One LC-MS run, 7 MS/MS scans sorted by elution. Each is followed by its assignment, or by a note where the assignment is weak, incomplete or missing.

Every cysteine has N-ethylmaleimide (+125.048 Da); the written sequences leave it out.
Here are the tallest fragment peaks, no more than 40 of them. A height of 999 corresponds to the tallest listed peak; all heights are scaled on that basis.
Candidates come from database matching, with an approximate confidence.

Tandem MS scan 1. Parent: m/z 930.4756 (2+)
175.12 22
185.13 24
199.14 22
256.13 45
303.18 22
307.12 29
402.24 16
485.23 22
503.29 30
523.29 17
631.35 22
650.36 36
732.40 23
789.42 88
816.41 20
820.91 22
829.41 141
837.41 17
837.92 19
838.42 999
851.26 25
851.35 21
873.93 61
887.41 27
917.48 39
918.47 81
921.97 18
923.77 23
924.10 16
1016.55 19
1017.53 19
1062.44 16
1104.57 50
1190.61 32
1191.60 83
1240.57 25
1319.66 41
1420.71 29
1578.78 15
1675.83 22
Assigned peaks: y1 +R 175.12, y2 +Q 303.18, y3 +V 402.24, y4 +T 503.29, y5 +Q 631.35, y6 +T 732.40, y7 +G 789.42, y8 +Q[Deamidated] 918.47, y9 +V 1017.53, y10 +S 1104.57, y11 +S 1191.60, y12 +Q 1319.66, y13 +T 1420.71, y15 +GT 1578.78, y16 +P 1675.83, y16^2 838.42, y17^2 +A 873.93, b2 +IA 185.13, y16-H2O^2 829.41, b6-H2O 523.29, internal PGT 256.13, internal PGTTQ 485.23
Top candidate: IAPGTTQSSVQ[Deamidated]GTQTVQR
Probability correct: 98%
Theoretical neutral mass: 1858.9385 Da
Mass error: -1.0 ppm
Protein match: LD15904p (pzg, Q9VP57)
Order not shown by the fragments: G4-T5

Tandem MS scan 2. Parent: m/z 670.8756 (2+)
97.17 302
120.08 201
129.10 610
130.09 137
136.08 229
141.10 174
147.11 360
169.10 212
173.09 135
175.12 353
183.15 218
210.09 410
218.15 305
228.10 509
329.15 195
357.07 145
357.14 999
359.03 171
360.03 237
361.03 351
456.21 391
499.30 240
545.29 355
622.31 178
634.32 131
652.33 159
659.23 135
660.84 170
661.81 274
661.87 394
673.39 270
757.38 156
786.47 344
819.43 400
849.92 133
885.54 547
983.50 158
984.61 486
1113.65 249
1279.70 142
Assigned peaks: y1 +K 147.11, y2 +A 218.15, y5 +PTE 545.29, y6 +K 673.39, y7 +L 786.47, y8 +V 885.54, y9 +V 984.61, y10 +E 1113.65, b2 +[Acetyl]-NA 228.10, b3 +E 357.14, b4 +V 456.21, y1-H2O 129.10, y1-NH3 130.09, b2-H2O 210.09, a3 329.15, precursor-H2O^2 661.87
Top candidate: [Acetyl]-NAEVVLKPTEAK
Probability correct: 85%
Theoretical neutral mass: 1339.7347 Da
Mass error: +1.4 ppm
Protein match: Tripeptidyl-peptidase 2 (TppII, Q9V6K1)
Order not shown by the fragments: N1-A2, P8-E10

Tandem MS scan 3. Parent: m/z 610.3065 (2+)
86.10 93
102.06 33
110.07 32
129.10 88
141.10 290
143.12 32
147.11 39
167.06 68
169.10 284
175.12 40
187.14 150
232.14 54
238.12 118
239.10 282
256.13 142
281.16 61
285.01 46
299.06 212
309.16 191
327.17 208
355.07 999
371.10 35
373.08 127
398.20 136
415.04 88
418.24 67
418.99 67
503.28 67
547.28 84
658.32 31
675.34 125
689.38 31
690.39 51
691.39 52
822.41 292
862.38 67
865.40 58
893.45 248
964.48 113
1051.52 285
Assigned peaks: y1 +R 175.12, y2 +G 232.14, y4 +SV 418.24, y5 +E 547.28, y6 +Q 675.34, y7 +F 822.41, y8 +A 893.45, y9 +A 964.48, y10 +S 1051.52, b2 +[Delta:H(2)C(2)]-AA 169.10, b3 +S 256.13, b4 +A 327.17, b5 +A 398.20, y6-NH3 658.32, b3-H2O 238.12, b4-H2O 309.16, a2 141.10, immonium E 102.06
Top candidate: [Delta:H(2)C(2)]-AASAAFQESVGR
Probability correct: 90%
Theoretical neutral mass: 1218.5993 Da
Mass error: -0.7 ppm
Protein match: Tubulin-specific chaperone D (Tbcd, Q9VQ78)
Order not shown by the fragments: A1-A2, S9-V10

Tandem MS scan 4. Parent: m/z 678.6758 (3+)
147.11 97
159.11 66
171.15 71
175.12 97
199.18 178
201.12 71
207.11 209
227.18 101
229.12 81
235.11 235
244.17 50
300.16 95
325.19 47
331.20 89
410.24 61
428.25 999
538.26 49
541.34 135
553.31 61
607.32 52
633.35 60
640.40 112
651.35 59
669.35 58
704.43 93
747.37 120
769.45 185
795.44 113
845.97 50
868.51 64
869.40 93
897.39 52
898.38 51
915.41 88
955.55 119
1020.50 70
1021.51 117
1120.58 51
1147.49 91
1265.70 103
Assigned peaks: y1 +K 147.11, y3 +PS 331.20, y4 +P 428.25, y5 +I 541.34, y6 +V 640.40, y7 +E 769.45, y8 +V 868.51, y9 +S 955.55, b2 +II 227.18, b8 915.41, y4-H2O 410.24, b8-H2O 897.39, b8-NH3 898.38, b10-H2O 1147.49, a2 199.18, internal ID-CO 201.12, internal ID 229.12
Top candidate: IIDNEDNTYSVEVIPPSK at M+1
Probability correct: 99%
Theoretical neutral mass: 2032.0001 Da
Protein match: Filamin-A (cher, Q9VEN1)
Order not shown by the fragments: D3-T8, P16-S17

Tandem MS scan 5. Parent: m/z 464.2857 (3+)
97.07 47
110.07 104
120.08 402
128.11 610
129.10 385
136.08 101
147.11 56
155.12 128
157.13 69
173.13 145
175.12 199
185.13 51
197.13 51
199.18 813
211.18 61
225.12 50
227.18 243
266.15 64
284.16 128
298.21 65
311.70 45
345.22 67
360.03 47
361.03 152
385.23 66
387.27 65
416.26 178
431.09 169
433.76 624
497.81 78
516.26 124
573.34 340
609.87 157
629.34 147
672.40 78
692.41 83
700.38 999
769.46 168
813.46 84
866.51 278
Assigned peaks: y1 +R 175.12, y3 +LV 387.27, y5 +GE 573.34, y6 +V 672.40, y7 +P 769.46, y7^2 385.23, y8 +P 866.51, y8^2 433.76, y9^2 +K 497.81, b2 +[Acetyl]-LQ 284.16, b5^2 +LKP 311.70, y11-NH3^2 609.87, b2-H2O 266.15, a1 128.11
Top candidate: [Acetyl]-LQLKPPVGELVR
Probability correct: 80%

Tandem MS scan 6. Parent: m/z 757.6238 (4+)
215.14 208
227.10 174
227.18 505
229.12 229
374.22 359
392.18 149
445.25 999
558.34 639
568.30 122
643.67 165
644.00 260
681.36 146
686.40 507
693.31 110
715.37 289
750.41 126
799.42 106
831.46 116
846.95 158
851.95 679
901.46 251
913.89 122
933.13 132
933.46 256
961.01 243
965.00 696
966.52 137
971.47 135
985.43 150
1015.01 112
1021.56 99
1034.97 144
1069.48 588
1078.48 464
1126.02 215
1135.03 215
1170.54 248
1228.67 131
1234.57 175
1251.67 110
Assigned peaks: y3 +AQR 374.22, y4 +A 445.25, y5 +L 558.34, y6 +Q 686.40, y12 1228.67, y26^3 933.13, y27^3 +D 971.47, b2 +ID 229.12, b3 +Y 392.18, b18^2 985.43, b19^2 +V 1034.97, b20^2 +S 1078.48, b21^2 +L 1135.03, b22^2 +A 1170.54, b23^2 +Q 1234.57, b20-H2O^2 1069.48, b21-H2O^2 1126.02, internal LL 227.18, y26^3 M+1 933.46
Top candidate: IDYLLM[Oxidation]DHETGLDGHAGDVSLAQLAAQR at M+2
Probability correct: 85%
Theoretical neutral mass: 3024.4611 Da
Order not shown by the fragments: L4-A16, G17-D18, A26-R28

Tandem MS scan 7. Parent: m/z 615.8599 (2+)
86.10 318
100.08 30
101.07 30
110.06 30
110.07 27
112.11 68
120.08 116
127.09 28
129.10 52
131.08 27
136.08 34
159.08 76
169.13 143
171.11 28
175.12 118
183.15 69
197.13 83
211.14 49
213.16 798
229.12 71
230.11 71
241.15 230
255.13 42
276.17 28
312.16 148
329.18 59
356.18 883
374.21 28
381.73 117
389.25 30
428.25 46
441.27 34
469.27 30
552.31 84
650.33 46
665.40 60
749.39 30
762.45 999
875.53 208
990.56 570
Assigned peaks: y1 +R 175.12, y2 +T 276.17, y3 +L 389.25, y4 +Y 552.31, y5 +I 665.40, y6 +P 762.45, y6^2 381.73, y7 +L 875.53, y8 +D 990.56, b2 +[Delta:H(2)C(2)]-TL 241.15, b3 +D 356.18, b4 +L 469.27, a1 100.08, a2 213.16, a4 441.27, internal LP-CO 183.15, internal LP 211.14, internal LD 229.12, internal PIY 374.21, immonium L/I 86.10, immonium Y 136.08
Top candidate: [Delta:H(2)C(2)]-TLDLPIYLTR
Probability correct: 80%

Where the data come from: Taxon: Drosophila melanogaster. The sample: strain: S2R+; material: cells; genotype: control knockdown (lacZ dsRNA). The peptides result from digestion with trypsin. How were the spectra acquired? On Q Exactive Plus, using HCD.